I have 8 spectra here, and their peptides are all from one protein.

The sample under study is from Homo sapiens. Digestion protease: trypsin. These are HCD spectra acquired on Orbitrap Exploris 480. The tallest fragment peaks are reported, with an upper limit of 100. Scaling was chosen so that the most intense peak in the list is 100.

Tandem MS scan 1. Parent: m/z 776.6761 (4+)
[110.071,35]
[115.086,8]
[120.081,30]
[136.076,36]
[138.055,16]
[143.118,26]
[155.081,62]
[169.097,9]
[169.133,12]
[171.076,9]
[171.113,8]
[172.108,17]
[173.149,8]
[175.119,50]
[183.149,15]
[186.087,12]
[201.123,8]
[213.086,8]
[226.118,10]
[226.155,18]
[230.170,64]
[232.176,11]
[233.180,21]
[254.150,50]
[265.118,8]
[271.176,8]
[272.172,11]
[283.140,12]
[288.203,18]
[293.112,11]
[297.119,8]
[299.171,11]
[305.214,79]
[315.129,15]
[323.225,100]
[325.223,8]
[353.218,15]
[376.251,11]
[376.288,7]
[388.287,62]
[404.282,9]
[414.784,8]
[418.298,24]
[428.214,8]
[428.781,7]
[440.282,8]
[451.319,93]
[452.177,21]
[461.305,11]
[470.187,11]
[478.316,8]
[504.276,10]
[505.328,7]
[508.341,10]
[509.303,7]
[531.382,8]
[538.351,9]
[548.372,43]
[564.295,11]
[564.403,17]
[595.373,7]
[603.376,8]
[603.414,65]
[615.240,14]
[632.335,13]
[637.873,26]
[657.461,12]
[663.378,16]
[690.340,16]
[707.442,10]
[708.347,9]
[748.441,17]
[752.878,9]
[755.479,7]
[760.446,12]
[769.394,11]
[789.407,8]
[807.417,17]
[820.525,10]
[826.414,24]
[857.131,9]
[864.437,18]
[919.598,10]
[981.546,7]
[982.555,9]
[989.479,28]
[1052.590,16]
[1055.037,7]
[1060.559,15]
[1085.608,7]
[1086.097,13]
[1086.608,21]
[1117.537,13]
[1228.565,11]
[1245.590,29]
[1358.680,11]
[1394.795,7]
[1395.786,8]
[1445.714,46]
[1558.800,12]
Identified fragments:
* 110.071 = imm(H)
* 136.076 = imm(Y)
* 143.118 = a2
* 171.113 = b2
* 175.119 = y1
* 254.150 = int. PGV
* 297.119 = int. EGQ-H2O
* 299.171 = int. GQL
* 305.214 = intact tag
* 315.129 = int. EGQ
* 353.218 = int. PGVV
* 428.214 = int. EGQL
* 428.781 = b6^2+
* 478.316 = b7^2+
* 504.276 = y4
* 603.414 = b3
* 632.335 = y5
* 769.394 = y6
* 826.414 = y7
* 989.479 = y8
* 1117.537 = y9
* 1228.565 = y10-NH3
* 1245.590 = y10
* 1358.680 = y11
* 1445.714 = y12
* 1558.800 = y13
Top candidate: GLK(+304.21)PGVVYEGQLISIQQYGHQEVTR
Probability correct: 0.99

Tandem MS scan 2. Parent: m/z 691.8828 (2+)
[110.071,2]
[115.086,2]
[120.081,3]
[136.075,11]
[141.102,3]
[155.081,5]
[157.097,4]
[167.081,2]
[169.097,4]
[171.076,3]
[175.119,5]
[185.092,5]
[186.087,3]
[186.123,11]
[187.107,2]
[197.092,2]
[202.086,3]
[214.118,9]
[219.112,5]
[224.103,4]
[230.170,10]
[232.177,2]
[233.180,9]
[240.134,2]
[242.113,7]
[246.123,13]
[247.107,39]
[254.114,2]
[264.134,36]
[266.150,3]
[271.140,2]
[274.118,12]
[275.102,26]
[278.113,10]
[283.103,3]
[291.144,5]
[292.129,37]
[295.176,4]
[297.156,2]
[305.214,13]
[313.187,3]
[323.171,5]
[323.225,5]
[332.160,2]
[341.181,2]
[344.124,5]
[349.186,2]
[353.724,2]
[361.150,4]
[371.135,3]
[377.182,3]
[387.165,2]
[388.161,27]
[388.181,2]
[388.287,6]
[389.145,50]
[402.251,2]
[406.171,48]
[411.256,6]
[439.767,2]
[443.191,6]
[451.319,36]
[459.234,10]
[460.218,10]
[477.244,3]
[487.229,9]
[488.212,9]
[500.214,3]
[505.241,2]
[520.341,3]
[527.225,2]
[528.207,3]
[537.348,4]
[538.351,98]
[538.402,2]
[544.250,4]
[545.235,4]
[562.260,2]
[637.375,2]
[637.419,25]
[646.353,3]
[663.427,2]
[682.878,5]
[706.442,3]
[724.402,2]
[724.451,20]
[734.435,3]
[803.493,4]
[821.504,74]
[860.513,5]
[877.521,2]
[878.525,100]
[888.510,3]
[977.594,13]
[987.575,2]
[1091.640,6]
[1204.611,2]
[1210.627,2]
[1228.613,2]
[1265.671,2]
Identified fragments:
* 136.075 = imm(Y)
* 155.081 = int. GP
* 157.097 = int. VG
* 167.081 = int. PS-H2O
* 169.097 = int. SV-H2O
* 185.092 = int. PS
* 186.123 = int. NV-CO
* 187.107 = int. SV
* 214.118 = int. NV
* 224.103 = int. GPS-H2O
* 242.113 = int. GPS
* 264.134 = a2
* 271.140 = int. NVG
* 274.118 = b2-H2O
* 275.102 = b2-NH3
* 278.113 = int. YN
* 292.129 = b2
* 305.214 = intact tag
* 341.181 = int. VGPS
* 377.182 = int. YNV
* 388.161 = b3-H2O
* 389.145 = b3-NH3
* 402.251 = y5-H2O^2+
* 406.171 = b3
* 411.256 = y5^2+
* 439.767 = y6^2+
* 451.319 = y1
* 477.244 = a4
* 487.229 = b4-H2O
* 488.212 = b4-NH3
* 505.241 = b4
* 520.341 = y2-H2O
* 538.351 = y2
* 544.250 = b5-H2O
* 545.235 = b5-NH3
* 562.260 = b5
* 637.419 = y3
* 682.878 = prec-H2O^2+
* 706.442 = y4-H2O
* 724.451 = y4
* 803.493 = y5-H2O
* 821.504 = y5
* 860.513 = y6-H2O
* 878.525 = y6
* 977.594 = y7
* 1091.640 = y8
Top candidate: QYNVGPSVSK(+304.21)
Probability correct: 0.99

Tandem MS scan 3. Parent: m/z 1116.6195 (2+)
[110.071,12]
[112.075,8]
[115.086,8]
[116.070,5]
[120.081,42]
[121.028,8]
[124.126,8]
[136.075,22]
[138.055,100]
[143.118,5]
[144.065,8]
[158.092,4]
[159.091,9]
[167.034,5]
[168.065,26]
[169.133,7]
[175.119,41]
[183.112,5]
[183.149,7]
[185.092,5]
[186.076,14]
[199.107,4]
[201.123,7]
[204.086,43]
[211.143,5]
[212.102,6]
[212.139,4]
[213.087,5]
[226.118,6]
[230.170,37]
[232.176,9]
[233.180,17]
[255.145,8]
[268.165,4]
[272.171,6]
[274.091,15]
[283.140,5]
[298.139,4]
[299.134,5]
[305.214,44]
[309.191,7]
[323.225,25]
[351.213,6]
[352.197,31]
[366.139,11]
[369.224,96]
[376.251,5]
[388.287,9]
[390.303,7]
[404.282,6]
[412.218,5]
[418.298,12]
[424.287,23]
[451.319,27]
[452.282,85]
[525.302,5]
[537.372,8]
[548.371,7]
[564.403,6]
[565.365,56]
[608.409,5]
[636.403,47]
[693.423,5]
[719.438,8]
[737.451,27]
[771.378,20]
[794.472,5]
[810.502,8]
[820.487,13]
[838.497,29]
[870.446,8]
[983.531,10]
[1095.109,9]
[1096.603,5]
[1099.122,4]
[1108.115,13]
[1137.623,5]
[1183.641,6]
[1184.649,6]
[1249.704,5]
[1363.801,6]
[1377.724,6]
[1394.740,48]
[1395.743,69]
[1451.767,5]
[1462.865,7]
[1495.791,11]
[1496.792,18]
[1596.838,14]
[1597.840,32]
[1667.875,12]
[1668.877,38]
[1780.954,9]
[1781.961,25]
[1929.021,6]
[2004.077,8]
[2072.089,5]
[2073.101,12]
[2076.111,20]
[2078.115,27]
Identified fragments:
* 120.081 = imm(F)
* 158.092 = y1-NH3
* 159.091 = imm(W)
* 175.119 = y1
* 183.112 = int. SL-H2O
* 199.107 = int. TP
* 201.123 = int. SL
* 212.102 = int. PN
* 255.145 = y2-NH3
* 272.171 = y2
* 299.134 = int. PNS
* 305.214 = intact tag
* 351.213 = y3-H2O
* 352.197 = y3-NH3
* 369.224 = y3
* 412.218 = int. PNSL
* 424.287 = a1
* 452.282 = b1
* 525.302 = int. PNSLL
* 537.372 = a2
* 565.365 = b2
* 608.409 = a3
* 636.403 = b3
* 719.438 = b4-H2O
* 737.451 = b4
* 771.378 = y6
* 810.502 = a5
* 820.487 = b5-H2O
* 838.497 = b5
* 870.446 = y7
* 983.531 = y8
* 1096.603 = y9
* 1108.115 = prec-NH3^2+
* 1183.641 = y10
* 1184.649 = y10 iso1
* 1249.704 = b9
* 1377.724 = y12-NH3
* 1394.740 = y12
* 1395.743 = y12 iso1
* 1495.791 = y13
* 1496.792 = y13 iso1
* 1596.838 = y14
* 1667.875 = y15
* 1780.954 = y16
Top candidate: (+304.21)-FLATTPNSLLVSWQ(+0.98)PPR
Probability correct: 0.98

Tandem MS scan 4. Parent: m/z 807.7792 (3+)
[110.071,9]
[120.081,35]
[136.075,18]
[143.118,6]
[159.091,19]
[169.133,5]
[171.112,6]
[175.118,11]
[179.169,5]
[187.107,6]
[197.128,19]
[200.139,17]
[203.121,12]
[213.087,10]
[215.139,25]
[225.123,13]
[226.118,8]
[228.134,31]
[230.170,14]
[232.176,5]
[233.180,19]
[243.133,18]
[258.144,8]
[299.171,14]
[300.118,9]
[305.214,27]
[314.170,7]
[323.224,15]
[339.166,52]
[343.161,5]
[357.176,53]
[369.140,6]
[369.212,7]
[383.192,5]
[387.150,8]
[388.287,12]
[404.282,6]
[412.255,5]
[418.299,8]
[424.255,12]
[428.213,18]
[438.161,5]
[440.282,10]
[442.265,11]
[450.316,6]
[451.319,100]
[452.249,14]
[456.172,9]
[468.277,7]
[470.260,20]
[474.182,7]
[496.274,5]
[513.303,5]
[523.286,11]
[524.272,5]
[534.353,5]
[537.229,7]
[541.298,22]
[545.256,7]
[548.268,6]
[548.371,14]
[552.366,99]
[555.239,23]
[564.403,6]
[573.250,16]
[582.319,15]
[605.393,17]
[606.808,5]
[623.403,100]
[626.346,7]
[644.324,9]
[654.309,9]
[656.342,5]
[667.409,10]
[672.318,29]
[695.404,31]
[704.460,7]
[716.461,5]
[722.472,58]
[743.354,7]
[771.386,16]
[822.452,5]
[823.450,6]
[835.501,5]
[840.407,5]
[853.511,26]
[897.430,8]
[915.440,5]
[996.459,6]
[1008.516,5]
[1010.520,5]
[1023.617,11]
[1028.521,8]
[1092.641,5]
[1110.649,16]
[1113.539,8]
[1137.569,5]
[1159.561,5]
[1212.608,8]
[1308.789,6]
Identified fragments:
* 143.118 = int. GL-CO
* 171.112 = int. GL
* 187.107 = int. SV
* 200.139 = int. IN-CO
* 213.087 = int. PD
* 215.139 = a2
* 225.123 = b2-H2O
* 228.134 = int. IN
* 243.133 = b2
* 258.144 = int. SGL
* 299.171 = int. NLA
* 300.118 = int. PDS
* 305.214 = intact tag
* 339.166 = b3-H2O
* 357.176 = b3
* 387.150 = int. PDSS
* 412.255 = int. INLA
* 442.265 = a4
* 451.319 = y1
* 452.249 = b4-H2O
* 470.260 = b4
* 474.182 = int. PDSSS
* 513.303 = a5
* 523.286 = b5-H2O
* 524.272 = b5-NH3
* 534.353 = y2-H2O
* 541.298 = b5
* 552.366 = y2
* 573.250 = int. PDSSSV
* 605.393 = y3-H2O
* 623.403 = y3
* 704.460 = y4-H2O
* 722.472 = y4
* 835.501 = y5-H2O
* 840.407 = b8
* 853.511 = y5
* 996.459 = b10-H2O
* 1023.617 = y7
* 1092.641 = y8-H2O
* 1110.649 = y8
* 1113.539 = b11
* 1212.608 = b12
* 1308.789 = y10
Top candidate: EINLAPDSSSVVVSGLMVATK(+304.21)
Probability correct: 0.99

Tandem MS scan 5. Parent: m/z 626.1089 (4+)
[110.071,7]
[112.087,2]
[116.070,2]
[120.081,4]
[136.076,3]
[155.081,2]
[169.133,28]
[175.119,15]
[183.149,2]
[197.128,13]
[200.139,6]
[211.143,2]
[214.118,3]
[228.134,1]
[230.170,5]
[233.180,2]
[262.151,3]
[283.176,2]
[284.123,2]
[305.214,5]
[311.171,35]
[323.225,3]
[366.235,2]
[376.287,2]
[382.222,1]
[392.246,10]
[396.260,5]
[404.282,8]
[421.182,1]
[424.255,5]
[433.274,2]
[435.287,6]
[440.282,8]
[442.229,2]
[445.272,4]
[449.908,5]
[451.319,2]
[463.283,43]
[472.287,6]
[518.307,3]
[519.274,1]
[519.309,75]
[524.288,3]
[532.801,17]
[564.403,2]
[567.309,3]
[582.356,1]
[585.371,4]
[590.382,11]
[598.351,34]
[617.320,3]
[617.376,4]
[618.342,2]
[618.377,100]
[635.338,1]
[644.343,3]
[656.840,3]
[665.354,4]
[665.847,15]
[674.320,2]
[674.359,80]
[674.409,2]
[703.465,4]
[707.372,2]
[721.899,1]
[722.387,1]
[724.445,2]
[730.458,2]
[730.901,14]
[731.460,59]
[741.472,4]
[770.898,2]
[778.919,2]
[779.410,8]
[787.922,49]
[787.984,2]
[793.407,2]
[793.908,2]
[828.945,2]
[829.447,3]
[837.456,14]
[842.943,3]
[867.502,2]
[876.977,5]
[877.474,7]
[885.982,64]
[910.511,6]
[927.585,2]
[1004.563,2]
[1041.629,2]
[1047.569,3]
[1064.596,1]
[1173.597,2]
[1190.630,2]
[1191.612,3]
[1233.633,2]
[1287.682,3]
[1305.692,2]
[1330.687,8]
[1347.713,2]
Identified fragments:
* 110.071 = imm(H)
* 112.087 = imm(R-NH3)
* 155.081 = int. PG
* 169.133 = int. PV-CO
* 175.119 = y1
* 183.149 = int. IP-CO
* 197.128 = int. PV
* 211.143 = int. IP
* 214.118 = int. VN
* 228.134 = y4-NH3^2+
* 262.151 = y2
* 284.123 = int. PGE
* 305.214 = intact tag
* 311.171 = int. PVN
* 376.287 = a1
* 404.282 = b1
* 421.182 = int. PGEH
* 424.255 = int. IPVN
* 449.908 = y12^3+
* 472.287 = y4
* 519.309 = b2
* 524.288 = y9-NH3^2+
* 532.801 = y9^2+
* 585.371 = y5
* 590.382 = a3
* 617.320 = y11-NH3^2+
* 618.377 = b3
* 665.354 = y12-H2O^2+
* 665.847 = y12-NH3^2+
* 674.359 = y12^2+
* 703.465 = a4
* 721.899 = y13-H2O^2+
* 722.387 = y13-NH3^2+
* 724.445 = y6-NH3
* 730.901 = y13^2+
* 731.460 = b4
* 741.472 = y6
* 778.919 = y14-H2O^2+
* 779.410 = y14-NH3^2+
* 787.922 = y14^2+
* 828.945 = y15-NH3^2+
* 829.447 = y15-NH3^2+ iso1
* 837.456 = y15^2+
* 876.977 = y16-H2O^2+
* 877.474 = y16-NH3^2+
* 885.982 = y16^2+
* 910.511 = y8-NH3
* 927.585 = b6
* 1041.629 = b7
* 1047.569 = y9-NH3
* 1064.596 = y9
* 1233.633 = y11-NH3
* 1330.687 = y12-NH3
* 1347.713 = y12
Top candidate: (+304.21)-VDVIPVNLPGEHGQ(+0.98)RLPISR
Probability correct: 0.98

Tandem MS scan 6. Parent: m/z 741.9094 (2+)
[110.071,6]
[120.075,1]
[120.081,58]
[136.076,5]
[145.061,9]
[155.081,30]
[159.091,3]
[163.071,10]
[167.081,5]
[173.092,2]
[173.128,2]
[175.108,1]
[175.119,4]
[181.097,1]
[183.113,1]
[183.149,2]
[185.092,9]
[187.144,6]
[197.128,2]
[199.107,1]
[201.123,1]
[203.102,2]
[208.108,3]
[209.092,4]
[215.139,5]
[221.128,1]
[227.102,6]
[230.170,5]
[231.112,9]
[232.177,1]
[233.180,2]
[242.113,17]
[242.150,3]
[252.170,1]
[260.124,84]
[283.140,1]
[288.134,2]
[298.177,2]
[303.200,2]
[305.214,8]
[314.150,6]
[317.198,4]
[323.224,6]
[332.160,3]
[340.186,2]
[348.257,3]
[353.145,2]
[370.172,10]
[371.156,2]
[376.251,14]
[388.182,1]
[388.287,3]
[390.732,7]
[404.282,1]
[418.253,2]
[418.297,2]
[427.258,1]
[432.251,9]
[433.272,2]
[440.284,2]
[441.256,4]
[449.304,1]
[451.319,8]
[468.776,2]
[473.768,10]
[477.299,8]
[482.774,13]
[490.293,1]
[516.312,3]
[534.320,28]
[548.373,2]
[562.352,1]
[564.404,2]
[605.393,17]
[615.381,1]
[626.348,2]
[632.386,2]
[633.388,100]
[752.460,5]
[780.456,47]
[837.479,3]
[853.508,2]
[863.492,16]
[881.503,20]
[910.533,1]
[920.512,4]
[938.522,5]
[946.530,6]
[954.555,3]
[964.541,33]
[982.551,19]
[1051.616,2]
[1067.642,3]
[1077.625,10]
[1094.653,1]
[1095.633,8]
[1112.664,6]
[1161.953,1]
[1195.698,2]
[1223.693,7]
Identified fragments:
* 120.081 = imm(F)
* 145.061 = y2-H2O
* 155.081 = int. PG
* 163.071 = y2
* 175.108 = int. TT-CO
* 185.092 = int. TT-H2O
* 187.144 = int. TL-CO
* 197.128 = int. TL-H2O
* 203.102 = int. TT
* 215.139 = int. TL
* 242.113 = y3-H2O
* 242.150 = int. LQ
* 260.124 = y3
* 283.140 = int. QPG
* 305.214 = intact tag
* 348.257 = a1
* 370.172 = y4-H2O
* 371.156 = y4-NH3
* 376.251 = b1
* 388.182 = y4
* 449.304 = a2
* 477.299 = b2
* 516.312 = b3-H2O
* 534.320 = b3
* 605.393 = a4
* 615.381 = b4-H2O
* 633.388 = b4
* 752.460 = a5
* 780.456 = b5
* 853.508 = a6
* 863.492 = b6-H2O
* 881.503 = b6
* 954.555 = a7
* 964.541 = b7-H2O
* 982.551 = b7
* 1067.642 = a8
* 1077.625 = b8-H2O
* 1095.633 = b8
* 1195.698 = a9
* 1223.693 = b9
Top candidate: (+304.21)-ATGVFTTLQPGS
Probability correct: 0.99

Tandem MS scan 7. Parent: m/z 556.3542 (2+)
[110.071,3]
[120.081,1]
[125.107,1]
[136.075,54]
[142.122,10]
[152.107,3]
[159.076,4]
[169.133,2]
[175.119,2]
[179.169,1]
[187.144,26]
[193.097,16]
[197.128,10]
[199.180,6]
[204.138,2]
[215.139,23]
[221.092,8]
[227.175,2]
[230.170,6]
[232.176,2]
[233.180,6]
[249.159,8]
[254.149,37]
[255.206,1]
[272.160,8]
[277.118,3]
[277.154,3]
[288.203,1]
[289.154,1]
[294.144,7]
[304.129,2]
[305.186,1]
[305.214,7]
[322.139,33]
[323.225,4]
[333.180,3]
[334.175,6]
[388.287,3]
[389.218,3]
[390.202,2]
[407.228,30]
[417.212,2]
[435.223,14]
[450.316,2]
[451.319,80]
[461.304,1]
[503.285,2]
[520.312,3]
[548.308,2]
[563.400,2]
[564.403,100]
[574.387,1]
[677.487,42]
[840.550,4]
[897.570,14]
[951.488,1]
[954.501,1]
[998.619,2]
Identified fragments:
* 136.075 = imm(Y)
* 159.076 = int. TG
* 187.144 = a2
* 193.097 = int. GY-CO
* 197.128 = b2-H2O
* 199.180 = int. II-CO
* 215.139 = b2
* 221.092 = int. GY
* 227.175 = int. II
* 249.159 = int. YI-CO
* 254.149 = b3-H2O
* 272.160 = b3
* 277.154 = int. YI
* 304.129 = int. TGY-H2O
* 305.214 = intact tag
* 322.139 = int. TGY
* 334.175 = int. GYI
* 407.228 = a4
* 417.212 = b4-H2O
* 435.223 = b4
* 451.319 = y1
* 520.312 = a5
* 548.308 = b5
* 564.403 = y2
* 677.487 = y3
* 840.550 = y4
* 897.570 = y5
* 998.619 = y6
Top candidate: ITGYIIK(+304.21)
Probability correct: 0.99

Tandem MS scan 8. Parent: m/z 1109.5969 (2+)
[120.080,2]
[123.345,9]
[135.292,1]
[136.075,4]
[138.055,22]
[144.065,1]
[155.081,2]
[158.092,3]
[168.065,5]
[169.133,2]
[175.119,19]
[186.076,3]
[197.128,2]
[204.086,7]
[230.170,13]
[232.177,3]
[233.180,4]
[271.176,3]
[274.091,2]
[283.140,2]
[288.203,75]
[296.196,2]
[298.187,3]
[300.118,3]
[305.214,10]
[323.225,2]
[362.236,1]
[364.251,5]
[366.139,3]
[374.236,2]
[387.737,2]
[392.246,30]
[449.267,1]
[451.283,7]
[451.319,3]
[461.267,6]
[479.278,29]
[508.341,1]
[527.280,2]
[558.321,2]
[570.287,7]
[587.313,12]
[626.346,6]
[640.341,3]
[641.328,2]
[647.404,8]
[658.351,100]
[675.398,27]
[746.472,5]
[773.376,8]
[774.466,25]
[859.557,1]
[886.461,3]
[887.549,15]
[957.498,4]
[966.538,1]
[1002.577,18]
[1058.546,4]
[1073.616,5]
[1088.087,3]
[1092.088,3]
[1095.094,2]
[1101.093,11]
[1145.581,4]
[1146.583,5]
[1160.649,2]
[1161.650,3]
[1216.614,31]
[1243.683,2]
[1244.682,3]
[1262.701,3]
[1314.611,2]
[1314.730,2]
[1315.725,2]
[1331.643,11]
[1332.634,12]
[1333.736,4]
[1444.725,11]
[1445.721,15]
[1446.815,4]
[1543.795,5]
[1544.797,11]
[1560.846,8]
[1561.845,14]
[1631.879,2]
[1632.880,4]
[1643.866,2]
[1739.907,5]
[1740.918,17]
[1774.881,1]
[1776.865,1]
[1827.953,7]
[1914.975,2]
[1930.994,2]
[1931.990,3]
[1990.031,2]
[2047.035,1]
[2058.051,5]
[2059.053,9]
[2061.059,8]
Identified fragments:
* 158.092 = y1-NH3
* 169.133 = int. PV-CO
* 175.119 = y1
* 197.128 = int. PV
* 271.176 = y2-NH3
* 288.203 = y2
* 296.196 = int. PVV
* 300.118 = int. PSN(+0.98)
* 305.214 = intact tag
* 364.251 = a1
* 392.246 = b1
* 451.283 = a2
* 461.267 = b2-H2O
* 479.278 = b2
* 558.321 = b3-H2O
* 570.287 = y5-NH3
* 587.313 = y5
* 640.341 = y6-H2O
* 641.328 = y6-NH3
* 647.404 = a4
* 658.351 = y6
* 675.398 = b4
* 746.472 = a5
* 773.376 = y7
* 774.466 = b5
* 859.557 = a6
* 886.461 = y8
* 887.549 = b6
* 957.498 = y9
* 1002.577 = b7
* 1058.546 = y10
* 1073.616 = b8
* 1145.581 = y11
* 1146.583 = y11 iso1
* 1160.649 = b9
* 1161.650 = b9 iso1
* 1216.614 = y12
* 1243.683 = b10-H2O
* 1244.682 = b10-H2O iso1
* 1314.611 = y13-NH3
* 1314.730 = b11-H2O
* 1315.725 = b11-H2O iso1
* 1331.643 = y13
* 1444.725 = y14
* 1445.721 = y14 iso1
* 1543.795 = y15
* 1560.846 = b13
* 1561.845 = b13 iso1
* 1631.879 = b14
* 1739.907 = y17
* 1930.994 = b17
* 1931.990 = b17 iso1
Top candidate: (+304.21)-SSPVVIDASTAIDAPSN(+0.98)LR
Probability correct: 0.99

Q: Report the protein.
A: Fibronectin (FN1, P02751).